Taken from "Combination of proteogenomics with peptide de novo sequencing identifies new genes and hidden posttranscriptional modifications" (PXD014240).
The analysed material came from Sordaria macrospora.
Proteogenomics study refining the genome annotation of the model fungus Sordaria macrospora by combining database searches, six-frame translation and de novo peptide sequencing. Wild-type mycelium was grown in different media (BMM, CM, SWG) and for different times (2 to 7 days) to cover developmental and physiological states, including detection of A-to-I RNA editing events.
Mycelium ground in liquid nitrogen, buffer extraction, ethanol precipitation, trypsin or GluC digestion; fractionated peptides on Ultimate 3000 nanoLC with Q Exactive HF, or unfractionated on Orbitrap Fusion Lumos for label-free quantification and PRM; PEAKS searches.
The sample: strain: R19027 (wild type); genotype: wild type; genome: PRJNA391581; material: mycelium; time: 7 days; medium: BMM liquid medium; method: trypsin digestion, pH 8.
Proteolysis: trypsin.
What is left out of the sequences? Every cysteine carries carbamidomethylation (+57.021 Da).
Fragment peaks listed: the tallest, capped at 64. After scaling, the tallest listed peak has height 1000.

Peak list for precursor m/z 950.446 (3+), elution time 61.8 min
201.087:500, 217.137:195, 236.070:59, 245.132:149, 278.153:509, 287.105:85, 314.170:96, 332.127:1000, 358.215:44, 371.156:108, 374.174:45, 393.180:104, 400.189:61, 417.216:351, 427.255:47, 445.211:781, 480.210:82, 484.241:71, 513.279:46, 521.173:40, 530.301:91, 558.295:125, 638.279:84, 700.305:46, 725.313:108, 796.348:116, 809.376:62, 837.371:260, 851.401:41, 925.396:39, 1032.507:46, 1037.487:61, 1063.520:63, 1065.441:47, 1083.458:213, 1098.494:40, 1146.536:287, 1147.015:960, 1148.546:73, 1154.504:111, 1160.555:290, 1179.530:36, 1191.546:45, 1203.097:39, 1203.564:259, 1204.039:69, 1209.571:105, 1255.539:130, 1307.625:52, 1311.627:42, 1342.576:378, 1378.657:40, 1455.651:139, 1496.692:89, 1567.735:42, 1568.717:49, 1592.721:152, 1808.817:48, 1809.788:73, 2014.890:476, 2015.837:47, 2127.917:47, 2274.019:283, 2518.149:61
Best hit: AEMIIPASDISEHISTAGTEASGTSN(+0.98)MK
Match confidence: 99%
Modified residues: deamidation on N26
Cleavages seen: 18 of 27
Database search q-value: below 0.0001
Neutral mass: 2848.316 Da
Residues the ladder does not order: A1-E2, P6-I10, S11-E12, G18-T19, G23-T24, M27-K28
Peaks accounted for: [(201.087, "b2"), (217.137, "internal-MI-CO"), (245.132, "internal-MI"), (278.153, "y2"), (332.127, "b3"), (358.215, "internal-MII"), (371.156, "internal-PASD"), (374.174, "internal-EMI"), (393.180, "y3"), (417.216, "a4"), (445.211, "b4"), (480.210, "y4"), (484.241, "internal-PASDI"), (530.301, "a5"), (558.295, "b5"), (638.279, "y6"), (725.313, "y7"), (796.348, "y8"), (925.396, "y9"), (1065.441, "y11-H2O"), (1083.458, "y11"), (1154.504, "y12"), (1255.539, "y13"), (1342.576, "y14"), (1455.651, "y15"), (1592.721, "y16"), (1808.817, "y18"), (2274.019, "y23-H2O")]